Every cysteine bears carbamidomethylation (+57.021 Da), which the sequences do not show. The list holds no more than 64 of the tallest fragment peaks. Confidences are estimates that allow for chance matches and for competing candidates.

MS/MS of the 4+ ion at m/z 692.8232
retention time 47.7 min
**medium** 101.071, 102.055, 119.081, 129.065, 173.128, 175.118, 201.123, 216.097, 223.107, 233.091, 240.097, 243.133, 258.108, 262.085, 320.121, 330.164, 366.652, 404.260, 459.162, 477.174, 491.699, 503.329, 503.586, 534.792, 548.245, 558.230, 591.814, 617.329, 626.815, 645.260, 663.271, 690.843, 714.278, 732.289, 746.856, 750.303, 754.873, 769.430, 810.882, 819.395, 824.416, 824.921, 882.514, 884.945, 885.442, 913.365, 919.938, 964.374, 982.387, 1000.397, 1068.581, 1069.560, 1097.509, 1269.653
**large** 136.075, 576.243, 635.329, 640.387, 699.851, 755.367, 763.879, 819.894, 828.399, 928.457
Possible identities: {"TCSQVSSYSLEQESNGEIEHVTKR": 0.99}
Modified residues: only the fixed ones
Molecular formula: C113H182N34O45S
Monoisotopic mass: 2767.2719 Da
Precursor error: -3.0 ppm
Share of listed intensity explained: 83%
Bonds covered: 19 of 23
Measured neutral mass: 2767.264 Da
Residues whose order the peaks leave open: T1-C2, S3-Q4, G16-E17, T22-K23
Peak identities: imm Q = 101.071 | imm E = 102.055 | imm Y = 136.075 | int SL-CO = 173.128 | y1 = 175.118 | int SL = 201.123 | int SQ = 216.097 | int EQ-H2O = 240.097 | int LE = 243.133 | int EQ = 258.108 | b2 = 262.085 | int SLE = 330.164 | y3 = 404.260 | b4-H2O = 459.162 | b4 = 477.174 | y4 = 503.329 | y9++ = 534.792 | a5 = 548.245 | b5-H2O = 558.230 | b5 = 576.243 | y10++ = 591.814 | y11-NH3++ = 626.815 | y11++ = 635.329 | y5 = 640.387 | b6-H2O = 645.260 | b6 = 663.271 | y12-H2O++ = 690.843 | y12++ = 699.851 | b7-H2O = 732.289 | b7 = 750.303 | y13-H2O++ = 754.873 | y13-NH3++ = 755.367 | y13++ = 763.879 | y6 = 769.430 | y14-H2O++ = 819.395 | y14-NH3++ = 819.894 | y14++ = 828.399 | y7 = 882.514 | y15++ = 884.945 | y15++ isotope = 885.442 | b8 = 913.365 | y16-NH3++ = 919.938 | y16++ = 928.457 | b9-H2O = 982.387 | b9 = 1000.397 | y9 = 1068.581 | y11 = 1269.653

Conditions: The sample material stems from Homo sapiens. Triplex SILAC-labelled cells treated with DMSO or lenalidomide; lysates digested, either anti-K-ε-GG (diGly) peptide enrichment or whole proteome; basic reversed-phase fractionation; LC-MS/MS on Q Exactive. Protease used: trypsin. Peptide fragmentation: HCD.